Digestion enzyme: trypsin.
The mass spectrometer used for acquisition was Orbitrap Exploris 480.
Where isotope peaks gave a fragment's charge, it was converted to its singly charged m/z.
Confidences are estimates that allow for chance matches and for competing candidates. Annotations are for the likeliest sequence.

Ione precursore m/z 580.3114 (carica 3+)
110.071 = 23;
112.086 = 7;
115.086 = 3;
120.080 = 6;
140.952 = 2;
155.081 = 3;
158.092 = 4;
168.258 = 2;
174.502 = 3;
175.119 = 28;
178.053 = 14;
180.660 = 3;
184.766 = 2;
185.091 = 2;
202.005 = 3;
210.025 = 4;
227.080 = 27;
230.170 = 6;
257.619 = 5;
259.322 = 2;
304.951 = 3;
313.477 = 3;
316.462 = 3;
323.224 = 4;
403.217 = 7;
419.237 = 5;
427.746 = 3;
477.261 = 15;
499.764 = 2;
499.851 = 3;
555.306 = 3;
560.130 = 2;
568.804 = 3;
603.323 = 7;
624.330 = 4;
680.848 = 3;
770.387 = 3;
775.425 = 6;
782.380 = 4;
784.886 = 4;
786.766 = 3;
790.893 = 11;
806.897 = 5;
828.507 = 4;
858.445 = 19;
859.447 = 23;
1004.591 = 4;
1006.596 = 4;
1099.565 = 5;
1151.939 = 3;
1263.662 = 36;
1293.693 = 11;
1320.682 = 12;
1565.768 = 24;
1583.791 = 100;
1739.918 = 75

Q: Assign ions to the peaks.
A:
175.119,y1 +R
419.237,y3 +PF
603.323,y5 +PS
858.445,y8 +PGT
477.261,b2 +[TMTpro]-GD
624.330,b3 +F
568.804,b8 2+
1320.682,b10 +PS
158.092,y1-NH3
112.086,immonium R-NH3
120.080,immonium F

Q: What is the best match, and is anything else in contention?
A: [TMTpro]-GDFTRPGTPSPFR, 99%

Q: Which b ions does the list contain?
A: b2, b3, b8 and b10.

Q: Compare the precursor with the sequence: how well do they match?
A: Error 0.0 ppm vs. calculated m/z 580.3114.

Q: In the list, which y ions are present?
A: y1, y3, y5 and y8.